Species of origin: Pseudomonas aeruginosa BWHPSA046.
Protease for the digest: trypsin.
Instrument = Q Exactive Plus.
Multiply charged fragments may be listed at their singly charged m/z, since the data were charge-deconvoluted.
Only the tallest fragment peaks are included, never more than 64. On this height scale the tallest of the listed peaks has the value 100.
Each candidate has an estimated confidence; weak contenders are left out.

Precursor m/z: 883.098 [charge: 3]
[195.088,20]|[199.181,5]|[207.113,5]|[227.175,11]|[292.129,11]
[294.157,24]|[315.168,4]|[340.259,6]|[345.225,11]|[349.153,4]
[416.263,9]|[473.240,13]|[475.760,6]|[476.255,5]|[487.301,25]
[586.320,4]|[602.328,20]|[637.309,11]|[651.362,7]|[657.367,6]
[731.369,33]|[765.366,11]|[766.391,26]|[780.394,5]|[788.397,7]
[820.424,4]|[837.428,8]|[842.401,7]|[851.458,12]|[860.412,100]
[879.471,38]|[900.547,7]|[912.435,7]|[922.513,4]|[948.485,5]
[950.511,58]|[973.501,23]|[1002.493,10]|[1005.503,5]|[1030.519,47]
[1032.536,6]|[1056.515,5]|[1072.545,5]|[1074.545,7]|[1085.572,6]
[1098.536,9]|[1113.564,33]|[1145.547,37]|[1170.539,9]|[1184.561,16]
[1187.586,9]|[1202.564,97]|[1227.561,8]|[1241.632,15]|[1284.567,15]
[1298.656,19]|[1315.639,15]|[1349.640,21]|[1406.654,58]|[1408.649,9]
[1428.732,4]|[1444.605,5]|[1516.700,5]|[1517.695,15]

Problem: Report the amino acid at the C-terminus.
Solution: Arginine, written R.

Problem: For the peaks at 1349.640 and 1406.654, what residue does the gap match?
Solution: They sit 57.014 apart, and that matches glycine (G) (residue mass 57.021).

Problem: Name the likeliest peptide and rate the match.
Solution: GHVPFLDIAYQGFGN[+0.9840]GIEEDAAAVR
Estimated probability: 0.99

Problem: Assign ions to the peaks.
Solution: 345.225: y3, 416.263: y4, 487.301: y5, 602.328: y6, 731.369: y7, 860.412: y8, 973.501: y9, 1030.519: y10, 1145.547: y11, 1202.564: y12, 1349.640: y13, 1406.654: y14, 195.088: b2, 294.157: b3, 651.362: b6, 766.391: b7, 879.471: b8, 950.511: b9, 475.760: b9^2, 1241.632: b11, 1298.656: b12, 842.401: y8-18, 1184.561: y12-18, 1516.700: y15-18, 1517.695: y15-17, 922.513: a9, 292.129: internal-YQ, 349.153: internal-YQG, 473.240: internal-PFLD, 476.255: internal-IAYQ, 586.320: internal-PFLDI

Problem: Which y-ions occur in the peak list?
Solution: y3, y4, y5, y6, y7, y8, y9, y10, y11, y12, y13 and y14.

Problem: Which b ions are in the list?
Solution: b2, b3, b6, b7, b8, b9, b11 and b12.

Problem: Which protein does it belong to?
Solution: Aspartate aminotransferase (aspC, P72173), residues 207 to 231.